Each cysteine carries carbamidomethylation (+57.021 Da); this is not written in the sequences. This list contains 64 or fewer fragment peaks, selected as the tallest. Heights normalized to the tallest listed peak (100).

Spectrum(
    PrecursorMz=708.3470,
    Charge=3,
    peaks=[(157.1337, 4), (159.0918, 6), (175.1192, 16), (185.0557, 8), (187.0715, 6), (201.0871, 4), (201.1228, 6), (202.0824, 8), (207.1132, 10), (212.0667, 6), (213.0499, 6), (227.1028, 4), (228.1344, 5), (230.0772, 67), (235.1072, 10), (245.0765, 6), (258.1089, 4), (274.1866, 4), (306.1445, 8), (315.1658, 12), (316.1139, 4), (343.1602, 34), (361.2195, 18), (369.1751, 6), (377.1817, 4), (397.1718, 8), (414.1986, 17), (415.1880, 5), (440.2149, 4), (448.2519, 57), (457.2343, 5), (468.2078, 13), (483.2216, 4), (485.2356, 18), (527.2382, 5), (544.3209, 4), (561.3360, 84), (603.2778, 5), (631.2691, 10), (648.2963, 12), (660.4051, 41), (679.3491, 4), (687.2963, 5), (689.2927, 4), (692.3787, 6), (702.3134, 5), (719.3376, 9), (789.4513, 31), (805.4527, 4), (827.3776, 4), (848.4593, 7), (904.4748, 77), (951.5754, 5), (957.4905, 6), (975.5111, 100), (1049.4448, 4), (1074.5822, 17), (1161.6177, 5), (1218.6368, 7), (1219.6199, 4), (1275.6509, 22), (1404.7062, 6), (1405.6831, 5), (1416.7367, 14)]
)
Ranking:
1) DNIAAYAEGGSVADEVISSVR	0.99
PTMs: none; Chemical formula: C89H143N25O35; Monoisotopic mass: 2122.0178 Da; Explained intensity: 86%; Bonds covered: 19 of 20
Peak annotations:
175.1192,y1
274.1866,y2
361.2195,y3
448.2519,y4
561.3360,y5
660.4051,y6
789.4513,y7
904.4748,y8
975.5111,y9
1074.5822,y10
1161.6177,y11
1218.6368,y12
1275.6509,y13
1404.7062,y14
230.0772,b2
343.1602,b3
414.1986,b4
485.2356,b5
648.2963,b6
719.3376,b7
1049.4448,b11
212.0667,b2-H2O
213.0499,b2-NH3
397.1718,b4-NH3
468.2078,b5-NH3
631.2691,b6-NH3
702.3134,b7-NH3
202.0824,a2
315.1658,a3
187.0715,int EG
201.0871,int AE
201.1228,int IS
207.1132,int AY-CO
228.1344,int NI
235.1072,int AY
245.0765,int DE
258.1089,int AEG
306.1445,int AAY
316.1139,int ADE
377.1817,int AAYA

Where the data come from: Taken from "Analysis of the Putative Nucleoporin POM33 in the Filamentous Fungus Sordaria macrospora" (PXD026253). Species: Sordaria macrospora. Experimental condition: material: mycelium; medium: biomalt maize medium (BMM), liquid; time: 3 days growth; extract: anti-TagRFP-T pulldown, in-gel tryptic digest. Proteins were digested with trypsin. Instrument for these spectra: Q Exactive HF. Multiply charged fragments may be listed at their singly charged m/z, since the data were charge-deconvoluted.